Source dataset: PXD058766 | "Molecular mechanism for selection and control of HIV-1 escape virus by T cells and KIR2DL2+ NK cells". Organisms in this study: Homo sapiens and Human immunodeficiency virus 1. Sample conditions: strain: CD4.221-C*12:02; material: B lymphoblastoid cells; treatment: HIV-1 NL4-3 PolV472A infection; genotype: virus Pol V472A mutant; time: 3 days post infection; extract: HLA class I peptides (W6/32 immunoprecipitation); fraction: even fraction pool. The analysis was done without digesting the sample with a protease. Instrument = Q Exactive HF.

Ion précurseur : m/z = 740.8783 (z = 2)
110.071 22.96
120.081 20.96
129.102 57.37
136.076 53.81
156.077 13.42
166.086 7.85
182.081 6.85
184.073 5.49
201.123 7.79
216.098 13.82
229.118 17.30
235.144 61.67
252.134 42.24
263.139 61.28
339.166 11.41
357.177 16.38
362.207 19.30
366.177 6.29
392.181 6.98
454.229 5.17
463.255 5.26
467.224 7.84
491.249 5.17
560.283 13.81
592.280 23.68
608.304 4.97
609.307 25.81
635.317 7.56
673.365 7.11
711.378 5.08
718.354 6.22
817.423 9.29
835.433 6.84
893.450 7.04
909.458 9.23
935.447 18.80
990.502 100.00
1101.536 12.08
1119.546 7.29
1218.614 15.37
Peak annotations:
y1 +H	156.077
y5	560.283
y6 +L	673.365
y8 +GY	893.450
y9 +P	990.502
y10 +E	1119.546
y11 +V	1218.614
b2 +YV	263.139
b3 +V	362.207
b4 +E	491.249
y10-H2O	1101.536
a2	235.144
a4	463.255
internal TV	201.123
internal VE	229.118
internal PGYLGF	635.317
immonium H	110.071
immonium F	120.081
immonium Y	136.076
Candidate: YVVEPGYLGFTVH, probability 99%
Chemical formula: C72H101N15O19 | Calculated mass: 1479.7398 Da | Share of listed intensity explained: 61% | Cleavages seen: 7 of 12 | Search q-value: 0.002 | From protein: Nuclear pore membrane glycoprotein 210 (NUP210, Q8TEM1) | Residues: 341-353 | Species: Homo sapiens | Residues the ladder does not order: Y1-V2, G6-Y7, G9-V12